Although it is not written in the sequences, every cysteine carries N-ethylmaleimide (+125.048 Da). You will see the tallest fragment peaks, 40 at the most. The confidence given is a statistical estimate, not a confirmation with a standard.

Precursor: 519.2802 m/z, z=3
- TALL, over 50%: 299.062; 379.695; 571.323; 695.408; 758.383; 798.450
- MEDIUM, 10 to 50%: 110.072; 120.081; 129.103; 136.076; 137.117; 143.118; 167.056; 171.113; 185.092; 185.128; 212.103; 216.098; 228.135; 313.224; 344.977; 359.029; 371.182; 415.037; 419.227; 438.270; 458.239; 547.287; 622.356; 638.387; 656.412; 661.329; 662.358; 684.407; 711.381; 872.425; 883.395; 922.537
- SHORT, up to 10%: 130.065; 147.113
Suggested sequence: R(+10)QYLLNPNQSFR(+10), very high, 99%
Mods: a heavy SILAC label on R1 and a heavy SILAC label on R12
Elemental formula: C56[13C]12H106N14[15N]8O19
Theoretical neutral mass: 1554.8170 Da
Share of listed intensity explained: 56%
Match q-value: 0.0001
Source protein: D4, isoform A (d4, Q7K3G5)
Taxon: Drosophila melanogaster
Neutral mass: 1554.819 Da
Residues the ladder does not order: R1-Y3, S10-F11
Fragment assignments:
* 758.383 = y6
* 571.323 = b4
* 379.695 = y6++
* 798.450 = b6
* 684.407 = b5
* 228.135 = int. LN
* 438.270 = int. LLNP
* 458.239 = b3
* 136.076 = imm(Y)
* 547.287 = y4
* 661.329 = y5
* 120.081 = imm(F)
* 185.128 = y1
* 371.182 = y6-NH3++
* 656.412 = a5
* 212.103 = int. NP
* 419.227 = y3
* 216.098 = int. QS
* 872.425 = y7

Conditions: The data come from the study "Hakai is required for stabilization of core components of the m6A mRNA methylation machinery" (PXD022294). This sample is of Drosophila melanogaster origin. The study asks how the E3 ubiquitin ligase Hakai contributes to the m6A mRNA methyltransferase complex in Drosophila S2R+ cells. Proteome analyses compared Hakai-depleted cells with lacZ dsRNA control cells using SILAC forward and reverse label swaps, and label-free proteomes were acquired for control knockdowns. Experimental condition: strain: S2R+; material: cells; silac mix: Hakai knockdown (heavy) vs lacZ control knockdown (light), forward. Protease used: trypsin. Acquisition details: instrument Q Exactive Plus, fragmentation HCD.